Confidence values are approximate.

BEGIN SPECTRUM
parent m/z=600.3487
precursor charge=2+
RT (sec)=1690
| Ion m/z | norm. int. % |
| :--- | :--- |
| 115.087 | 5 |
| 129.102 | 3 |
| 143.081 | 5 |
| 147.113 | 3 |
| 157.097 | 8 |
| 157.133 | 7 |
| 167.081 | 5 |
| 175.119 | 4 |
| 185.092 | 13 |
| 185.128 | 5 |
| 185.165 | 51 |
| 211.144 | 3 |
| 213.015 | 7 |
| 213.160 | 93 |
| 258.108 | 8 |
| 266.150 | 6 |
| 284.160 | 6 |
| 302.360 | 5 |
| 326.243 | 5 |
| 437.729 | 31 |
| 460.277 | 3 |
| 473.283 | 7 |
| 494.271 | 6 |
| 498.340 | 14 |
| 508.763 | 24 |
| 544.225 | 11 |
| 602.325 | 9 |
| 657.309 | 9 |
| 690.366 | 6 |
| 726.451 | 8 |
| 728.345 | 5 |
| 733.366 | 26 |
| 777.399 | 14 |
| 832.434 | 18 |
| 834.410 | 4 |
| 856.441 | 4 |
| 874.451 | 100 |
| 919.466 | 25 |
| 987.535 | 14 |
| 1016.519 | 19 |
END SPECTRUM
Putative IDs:
- LVIPSTEEIAK | near certain, 99%
Backbone bonds with an ion: 6 of 10
Precursor neutral mass: 1198.683 Da
Residues the ladder does not order: L1-V2, T6-E7, E8-A10
Ion assignments: 874.451 y8; 213.160 b2; 185.165 a2; 437.729 y8++; 987.535 y9; 777.399 y7; 185.092 PS internal; 544.225 PSTEE internal; 657.309 PSTEEI internal; 157.097 PS-CO internal; 157.133 IA-CO internal; 690.366 y6; 494.271 y9++; 167.081 PS-H2O internal; 185.128 IA internal; 326.243 b3; 856.441 y8-H2O; 460.277 y4; 129.102 y1-H2O; 147.113 y1; 211.144 IP internal

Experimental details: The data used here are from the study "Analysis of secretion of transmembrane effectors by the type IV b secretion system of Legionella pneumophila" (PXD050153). The sample was taken from Legionella pneumophila. Digest: trypsin. Instrument: Q Exactive; fragmentation: HCD.